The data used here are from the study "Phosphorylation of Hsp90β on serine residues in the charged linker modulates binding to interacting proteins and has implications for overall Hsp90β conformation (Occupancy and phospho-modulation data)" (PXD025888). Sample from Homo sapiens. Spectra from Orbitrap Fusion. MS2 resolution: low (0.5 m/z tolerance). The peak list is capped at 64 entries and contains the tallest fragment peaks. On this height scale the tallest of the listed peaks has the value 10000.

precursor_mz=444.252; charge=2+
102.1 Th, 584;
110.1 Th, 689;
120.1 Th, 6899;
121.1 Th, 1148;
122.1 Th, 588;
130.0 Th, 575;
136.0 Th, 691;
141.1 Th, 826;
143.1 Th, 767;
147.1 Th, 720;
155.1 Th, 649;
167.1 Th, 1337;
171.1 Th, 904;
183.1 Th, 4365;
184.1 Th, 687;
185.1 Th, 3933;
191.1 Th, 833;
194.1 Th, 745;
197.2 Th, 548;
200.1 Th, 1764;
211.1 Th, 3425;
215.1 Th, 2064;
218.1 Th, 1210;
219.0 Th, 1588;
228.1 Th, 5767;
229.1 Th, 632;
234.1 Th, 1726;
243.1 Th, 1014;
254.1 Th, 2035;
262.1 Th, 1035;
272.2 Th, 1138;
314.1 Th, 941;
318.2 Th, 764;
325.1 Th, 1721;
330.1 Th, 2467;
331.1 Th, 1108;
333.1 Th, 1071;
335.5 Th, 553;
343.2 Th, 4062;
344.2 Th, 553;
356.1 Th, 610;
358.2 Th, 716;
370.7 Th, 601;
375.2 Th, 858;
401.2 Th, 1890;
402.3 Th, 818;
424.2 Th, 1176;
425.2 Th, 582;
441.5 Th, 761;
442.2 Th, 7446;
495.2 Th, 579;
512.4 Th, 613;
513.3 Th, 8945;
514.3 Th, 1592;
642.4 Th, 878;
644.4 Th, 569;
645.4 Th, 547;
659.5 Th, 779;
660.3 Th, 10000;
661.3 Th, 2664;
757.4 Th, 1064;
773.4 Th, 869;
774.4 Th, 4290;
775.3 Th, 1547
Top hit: LNFAVASR[Label:13C(6)15N(4)], 99%
Mods: a heavy SILAC label on R8
Chemical formula: C33[13C]6H64N8[15N]4O11
Intensity explained: 64%
Bond coverage: 7 of 7
Taxon: Homo sapiens
Observed mass: 886.489 Da
Order taken from the database: none
Explained peaks: 185.1 -> y1 | 272.2 -> y2 | 343.2 -> y3 | 442.2 -> y4 | 513.3 -> y5 | 660.3 -> y6 | 774.4 -> y7 | 228.1 -> b2 | 375.2 -> b3 | 167.1 -> y1-H2O | 254.1 -> y2-H2O | 325.1 -> y3-H2O | 424.2 -> y4-H2O | 495.2 -> y5-H2O | 757.4 -> y7-NH3 | 211.1 -> b2-NH3 | 358.2 -> b3-NH3 | 200.1 -> a2 | 120.1 -> immonium F | 514.3 -> y5+i | 661.3 -> y6+i | 775.3 -> y7+i